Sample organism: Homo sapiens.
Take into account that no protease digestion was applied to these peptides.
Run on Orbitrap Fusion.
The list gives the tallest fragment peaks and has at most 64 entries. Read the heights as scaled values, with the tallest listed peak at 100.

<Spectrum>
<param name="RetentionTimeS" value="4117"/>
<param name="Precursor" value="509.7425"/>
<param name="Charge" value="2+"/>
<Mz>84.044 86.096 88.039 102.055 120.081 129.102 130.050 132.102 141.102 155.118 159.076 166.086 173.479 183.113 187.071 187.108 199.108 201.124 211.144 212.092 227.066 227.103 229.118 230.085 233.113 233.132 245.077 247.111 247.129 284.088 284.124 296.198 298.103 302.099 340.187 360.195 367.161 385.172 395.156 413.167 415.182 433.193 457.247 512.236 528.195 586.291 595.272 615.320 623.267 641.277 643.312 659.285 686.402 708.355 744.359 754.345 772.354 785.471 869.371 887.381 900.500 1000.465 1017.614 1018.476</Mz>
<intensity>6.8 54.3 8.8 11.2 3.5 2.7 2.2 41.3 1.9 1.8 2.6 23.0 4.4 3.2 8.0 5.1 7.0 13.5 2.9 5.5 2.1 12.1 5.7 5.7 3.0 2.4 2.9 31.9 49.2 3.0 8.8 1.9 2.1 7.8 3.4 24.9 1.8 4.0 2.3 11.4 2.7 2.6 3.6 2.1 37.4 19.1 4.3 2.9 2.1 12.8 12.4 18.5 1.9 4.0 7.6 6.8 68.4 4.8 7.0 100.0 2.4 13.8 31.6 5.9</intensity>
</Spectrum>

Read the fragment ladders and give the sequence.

Given a precursor m/z of 509.7425 and a charge of 2+, the neutral mass equals 1017.470 Da.

Here is the y series, read from the C-terminus and starting from water plus a proton (19.018):
y1 132.102: +113.084 = L/I
y2 247.129: +115.027 = D
y 433.193: +186.064 = possibly W, or A + D, or E + G
y 659.285: +226.092 = possibly E + P
From: last y ion; to: whole peptide (MH+); difference: 359.19 = an unread stretch

b ions, from the N-terminus, starting at a proton (1.007):
b2 247.111: +246.104 = possibly M(+15.99) + V
b3 360.195: +113.084 = L/I
b4 457.247: +97.052 = P
b5 586.291: +129.044 = E
b6 643.312: +57.021 = G
b7 772.354: +129.042 = E
b8 887.381: +115.027 = D
Step from the final b ion to the whole peptide (MH+ - H2O): 113.09 = L/I

Together the steps give <246.104>LPEGEDL, with each open stretch written as its mass. L is written for L/I.

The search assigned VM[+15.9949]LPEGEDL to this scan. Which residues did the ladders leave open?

VM[+15.9949] accounts for the 246.104 gap (calc. 246.104).
The whole peptide comes to 1017.469 Da, against 1017.470 measured.

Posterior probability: 99%
Peak identities: 887.381 b8, 772.354 b7, 86.096 immonium L/I, 247.129 y2, 132.102 y1, 528.195 internal PEGED, 247.111 b2, 360.195 b3, 586.291 b5, 659.285 y6, 641.277 y6-H2O, 643.312 b6, 227.103 internal PE, 413.167 internal PEGE, 102.055 immonium E, 88.039 immonium D, 284.124 internal PEG, 187.071 internal EG, 302.099 internal GED, 744.359 a7, 869.371 b8-H2O, 199.108 internal PE-CO, 754.345 b7-H2O, 84.044 immonium E-H2O, 1018.476 p, 229.118 y2-H2O, 708.355 b7-CH4SO, 457.247 b4, 340.187 internal LPE, 183.113 b2-CH4SO, 284.088 internal GED-H2O, 615.320 a6, 211.144 internal LP, 245.077 internal ED, 415.182 y4-H2O, 433.193 y4, 159.076 internal EG-CO, 227.066 internal ED-H2O, 296.198 b3-CH4SO